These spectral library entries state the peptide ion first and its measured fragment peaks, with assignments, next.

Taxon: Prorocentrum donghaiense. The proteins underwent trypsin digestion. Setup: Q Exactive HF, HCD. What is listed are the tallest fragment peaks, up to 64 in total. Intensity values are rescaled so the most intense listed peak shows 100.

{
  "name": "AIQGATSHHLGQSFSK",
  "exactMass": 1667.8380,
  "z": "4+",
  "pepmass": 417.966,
  "productMz": [101.071, 110.071, 120.081, 129.066, 129.102, 130.086, 131.118, 136.075, 145.097, 147.112, 157.133, 157.148, 158.091, 169.061, 169.133, 171.112, 173.092, 175.119, 183.149, 185.128, 185.164, 186.087, 187.143, 199.144, 199.179, 201.122, 203.084, 207.111, 211.143, 213.160, 216.133, 219.149, 220.841, 225.098, 234.145, 240.095, 242.187, 247.143, 251.151, 260.195, 302.151, 304.371, 381.212, 388.287, 400.236, 416.261, 468.246, 486.306, 526.310, 557.342, 559.310, 564.248, 565.236, 588.370, 620.315, 621.331, 622.302, 636.303, 653.324, 687.440, 702.295, 766.406, 767.420, 903.463],
  "intensity": [21, 61, 83, 4, 47, 19, 3, 9, 4, 29, 100, 3, 3, 3, 8, 3, 3, 15, 8, 15, 19, 3, 11, 3, 5, 2, 5, 2, 3, 3, 4, 53, 3, 4, 18, 3, 2, 12, 3, 3, 2, 3, 3, 4, 2, 2, 4, 3, 3, 3, 3, 3, 2, 32, 3, 4, 12, 2, 15, 4, 4, 10, 3, 8],
  "annotation": ["Q immonium", "H immonium", "F immonium", "int. GA", "y1-H2O", "y1-NH3", "", "", "int. AT-CO", "y1", "a2", "", "int. QG-CO", "", "", "int. LG", "int. AT", "", "", "b2", "", "int. QG", "", "", "", "", "", "", "", "", "y2-H2O", "", "", "int. SH", "y2", "", "", "", "int. HL", "", "", "", "y3", "", "", "", "y4", "", "", "", "", "", "", "", "", "", "", "y6-NH3", "y6", "", "", "y7", "", "y8"]
}
Posterior probability: 99%